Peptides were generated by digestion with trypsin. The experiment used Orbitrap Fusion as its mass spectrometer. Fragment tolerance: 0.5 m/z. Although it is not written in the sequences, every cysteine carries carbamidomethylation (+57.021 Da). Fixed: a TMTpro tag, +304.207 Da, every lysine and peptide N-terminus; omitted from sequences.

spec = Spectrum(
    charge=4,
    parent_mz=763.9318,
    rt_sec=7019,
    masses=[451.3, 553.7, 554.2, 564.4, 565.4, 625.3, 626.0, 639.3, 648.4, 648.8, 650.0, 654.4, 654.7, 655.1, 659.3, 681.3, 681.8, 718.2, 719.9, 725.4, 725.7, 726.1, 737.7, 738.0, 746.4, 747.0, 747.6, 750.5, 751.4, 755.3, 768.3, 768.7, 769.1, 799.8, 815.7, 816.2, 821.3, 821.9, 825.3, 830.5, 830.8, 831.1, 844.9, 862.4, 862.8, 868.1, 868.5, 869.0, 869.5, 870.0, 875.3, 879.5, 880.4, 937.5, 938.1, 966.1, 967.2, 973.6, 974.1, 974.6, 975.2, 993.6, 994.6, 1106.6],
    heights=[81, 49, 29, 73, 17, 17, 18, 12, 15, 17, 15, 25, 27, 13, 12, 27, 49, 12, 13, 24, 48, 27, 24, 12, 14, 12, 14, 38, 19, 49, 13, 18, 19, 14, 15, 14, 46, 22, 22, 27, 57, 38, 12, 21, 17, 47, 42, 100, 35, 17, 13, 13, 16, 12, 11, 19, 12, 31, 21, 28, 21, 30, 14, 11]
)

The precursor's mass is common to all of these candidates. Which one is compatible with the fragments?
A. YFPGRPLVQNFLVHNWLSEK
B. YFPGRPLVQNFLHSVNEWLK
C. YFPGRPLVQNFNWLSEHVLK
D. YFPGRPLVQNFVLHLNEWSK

Option B: YFPGRPLVQNFLHSVNEWLK.

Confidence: confident
Peak labels:
451.3 y1
564.4 y2
565.4 y2 M+1
725.7 b16^3+
750.5 y3
830.8 b18^3+
868.1 b19^3+
869.0 b12^2+
879.5 y4
937.5 b13^2+
993.6 y5
994.6 y5 M+1